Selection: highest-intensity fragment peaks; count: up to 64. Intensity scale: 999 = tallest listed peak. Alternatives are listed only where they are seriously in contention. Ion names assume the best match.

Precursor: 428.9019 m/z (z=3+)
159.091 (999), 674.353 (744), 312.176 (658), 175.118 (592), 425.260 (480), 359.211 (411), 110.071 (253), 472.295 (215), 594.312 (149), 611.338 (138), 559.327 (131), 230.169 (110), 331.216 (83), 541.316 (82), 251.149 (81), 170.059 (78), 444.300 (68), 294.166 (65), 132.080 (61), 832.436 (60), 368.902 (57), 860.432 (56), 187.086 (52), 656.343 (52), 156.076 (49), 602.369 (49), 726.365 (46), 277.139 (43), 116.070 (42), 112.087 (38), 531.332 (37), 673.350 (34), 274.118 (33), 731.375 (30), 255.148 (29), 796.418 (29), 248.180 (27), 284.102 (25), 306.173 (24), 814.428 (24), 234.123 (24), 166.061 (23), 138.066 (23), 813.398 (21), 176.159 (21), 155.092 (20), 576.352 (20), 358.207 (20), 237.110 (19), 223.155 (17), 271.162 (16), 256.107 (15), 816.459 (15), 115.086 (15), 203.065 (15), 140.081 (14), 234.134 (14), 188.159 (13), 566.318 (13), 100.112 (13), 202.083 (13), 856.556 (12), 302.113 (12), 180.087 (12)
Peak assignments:
mz,ion
110.071,imm H
112.087,imm R-NH3
159.091,imm W
175.118,y1
203.065,SD internal
223.155,LH-CO internal
230.169,tag ion
251.149,LH internal
274.118,DW-CO internal
294.166,y2-H2O
302.113,DW internal
306.173,y4^2+
312.176,y2
331.216,a1
359.211,b1
425.260,y3
444.300,a2
472.295,b2
531.332,a3
541.316,b3-H2O
559.327,b3
594.312,y4-NH3
611.338,y4
656.343,b4-H2O
674.353,b4
726.365,y5
813.398,y6
832.436,a5
860.432,b5
Putative peptide: (tmt)-ELSDWLHR (confidence 99%)
Mods: a TMT 6/10/11-plex tag on the N-terminus | Mass error: +1.0 ppm | Explained intensity: 85% | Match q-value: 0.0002 | From protein: Calponin-homology (CH) domain-containing protein (NEMVEDRAFT_v1g211305, A7SF38) | Residues: 1322-1329 | Protein's organism: Nematostella vectensis | Stretches of unproven order: none

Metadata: Taxon: Nematostella vectensis. Sample details: material: decellularized mesoglea (extracellular matrix). Protease for the digest: trypsin. Instrument of acquisition: Q Exactive.